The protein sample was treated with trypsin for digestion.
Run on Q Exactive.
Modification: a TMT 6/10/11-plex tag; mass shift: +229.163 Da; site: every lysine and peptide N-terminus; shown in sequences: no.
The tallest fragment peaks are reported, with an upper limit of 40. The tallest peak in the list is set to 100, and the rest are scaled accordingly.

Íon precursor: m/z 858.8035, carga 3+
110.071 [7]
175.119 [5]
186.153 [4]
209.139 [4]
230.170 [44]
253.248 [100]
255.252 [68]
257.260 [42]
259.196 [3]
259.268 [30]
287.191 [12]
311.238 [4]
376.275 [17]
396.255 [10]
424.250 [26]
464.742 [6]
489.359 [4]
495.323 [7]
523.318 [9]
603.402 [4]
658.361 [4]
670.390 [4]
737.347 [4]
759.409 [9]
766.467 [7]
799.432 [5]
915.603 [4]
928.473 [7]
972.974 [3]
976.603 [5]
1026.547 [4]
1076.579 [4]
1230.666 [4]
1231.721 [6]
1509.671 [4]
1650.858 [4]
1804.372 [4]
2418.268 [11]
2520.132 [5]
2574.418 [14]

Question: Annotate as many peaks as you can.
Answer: 110.071 H immonium | 230.170 intact tag | 259.196 a1 | 287.191 b1 | 376.275 y1 | 396.255 a2 | 424.250 b2 | 464.742 b6^2 | 489.359 y2 | 495.323 a3 | 523.318 b3 | 603.402 y3 | 670.390 b4 | 766.467 y4 | 799.432 b5 | 928.473 b6 | 976.603 y6 | 1026.547 y15^2 | 1231.721 y9

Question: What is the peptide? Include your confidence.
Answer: GHVFEEMQRPGTPLYNIK (99%)

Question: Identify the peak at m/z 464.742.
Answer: It is b6^2 at m/z 464.742: the first 6 residues (GHVFEE), charge 2+.

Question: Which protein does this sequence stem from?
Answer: Pre-tRNA nuclear export protein (KIW84_010203, A0A9D5BB72, Pisum sativum), residues 812 to 829; number of other genes with the same peptide: 3.

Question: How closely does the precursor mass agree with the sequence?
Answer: Calculated m/z: 858.8016; error: +2.2 ppm.

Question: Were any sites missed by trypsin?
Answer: Count: 0.